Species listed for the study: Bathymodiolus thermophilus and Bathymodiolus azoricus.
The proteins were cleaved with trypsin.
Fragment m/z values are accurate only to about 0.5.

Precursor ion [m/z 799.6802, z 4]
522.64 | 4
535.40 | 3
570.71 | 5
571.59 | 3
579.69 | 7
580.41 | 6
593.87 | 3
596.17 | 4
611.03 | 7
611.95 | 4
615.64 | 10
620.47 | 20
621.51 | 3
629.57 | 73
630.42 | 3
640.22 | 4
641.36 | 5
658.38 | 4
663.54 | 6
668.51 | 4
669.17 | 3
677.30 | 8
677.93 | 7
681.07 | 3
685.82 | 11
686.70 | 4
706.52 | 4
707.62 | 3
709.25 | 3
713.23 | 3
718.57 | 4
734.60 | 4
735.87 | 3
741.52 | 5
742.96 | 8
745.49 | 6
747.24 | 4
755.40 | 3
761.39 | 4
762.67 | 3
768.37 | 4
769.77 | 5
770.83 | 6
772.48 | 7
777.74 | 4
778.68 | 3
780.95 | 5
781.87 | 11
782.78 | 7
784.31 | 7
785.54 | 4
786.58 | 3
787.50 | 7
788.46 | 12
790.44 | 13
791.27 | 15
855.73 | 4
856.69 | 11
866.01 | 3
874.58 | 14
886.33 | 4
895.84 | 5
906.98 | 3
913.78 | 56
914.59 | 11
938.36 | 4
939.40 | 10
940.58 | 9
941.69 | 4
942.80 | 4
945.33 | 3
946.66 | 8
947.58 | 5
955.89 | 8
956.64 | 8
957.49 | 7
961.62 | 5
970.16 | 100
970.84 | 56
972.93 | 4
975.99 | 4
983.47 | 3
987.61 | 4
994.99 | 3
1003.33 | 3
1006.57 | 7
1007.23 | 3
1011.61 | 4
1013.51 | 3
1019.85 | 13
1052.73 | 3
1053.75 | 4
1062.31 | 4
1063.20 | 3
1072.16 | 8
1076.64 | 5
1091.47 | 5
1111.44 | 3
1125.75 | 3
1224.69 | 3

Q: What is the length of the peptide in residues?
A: 31 residues in total.

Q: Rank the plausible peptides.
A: AASSDHAFVASNVINIPVVIKDTTPVVTSDK [almost certain]

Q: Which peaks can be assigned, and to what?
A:
y18++: 970.16
b13++: 629.57
y17++: 913.78
y19++: 1019.85
b16-H2O++: 790.44
y16++: 856.69
b14++: 685.82
b10-H2O: 939.40
b15++: 742.96
y7: 745.49
b9: 886.33
b7: 640.22

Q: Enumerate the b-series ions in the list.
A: b7, b9, b13, b14 and b15.

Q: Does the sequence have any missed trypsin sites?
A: 1 found, after K21.